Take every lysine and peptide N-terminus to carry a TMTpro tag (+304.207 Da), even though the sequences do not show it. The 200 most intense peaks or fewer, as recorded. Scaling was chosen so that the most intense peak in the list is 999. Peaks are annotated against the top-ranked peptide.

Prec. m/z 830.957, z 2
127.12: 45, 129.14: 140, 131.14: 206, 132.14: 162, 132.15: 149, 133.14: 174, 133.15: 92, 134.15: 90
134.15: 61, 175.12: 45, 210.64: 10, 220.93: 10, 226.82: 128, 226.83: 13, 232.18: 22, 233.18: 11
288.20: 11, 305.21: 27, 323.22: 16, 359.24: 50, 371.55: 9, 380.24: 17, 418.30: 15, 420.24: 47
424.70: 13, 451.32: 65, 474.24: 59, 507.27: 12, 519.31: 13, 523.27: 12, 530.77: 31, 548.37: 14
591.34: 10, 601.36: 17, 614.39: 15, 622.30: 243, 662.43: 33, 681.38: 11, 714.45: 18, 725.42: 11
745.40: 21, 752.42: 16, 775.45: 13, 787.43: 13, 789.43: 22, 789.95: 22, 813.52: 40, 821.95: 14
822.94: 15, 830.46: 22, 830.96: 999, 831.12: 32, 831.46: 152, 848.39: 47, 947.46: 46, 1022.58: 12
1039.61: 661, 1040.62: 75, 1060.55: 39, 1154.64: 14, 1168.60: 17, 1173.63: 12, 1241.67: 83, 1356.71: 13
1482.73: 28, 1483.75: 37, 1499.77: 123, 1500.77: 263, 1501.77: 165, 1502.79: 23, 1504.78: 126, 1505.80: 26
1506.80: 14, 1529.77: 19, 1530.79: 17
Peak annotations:
175.12  y1
288.20  y2
359.24  y3
601.36  y5
714.45  y6
813.52  y7
1039.61  y9
1154.64  y10
1241.67  y11
420.24  b1
507.27  b2
622.30  b3
848.39  b5
947.46  b6
1060.55  b7
1173.63  b8
1022.58  y9-NH3
821.95  prec-H2O^2
830.96  prec^2
681.38  int PEVLLE
305.21  cleaved tag
127.12  tag reporter
129.14  tag reporter
131.14  tag reporter
132.14  tag reporter
132.15  tag reporter
133.14  tag reporter
133.15  tag reporter
134.15  tag reporter
134.15  tag reporter
831.46  prec^2 M+1
1040.62  y9 M+1
Assignment: DSDPEVLLEAIR (prob. 99%)
Modifications: only the fixed ones
Theoretical neutral mass: 1659.9004 Da
Matched intensity: 71%
Observed mass: 1659.899 Da
Stretches of unproven order: P4-E5

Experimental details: enzyme=trypsin. Spectra from Orbitrap Fusion Lumos.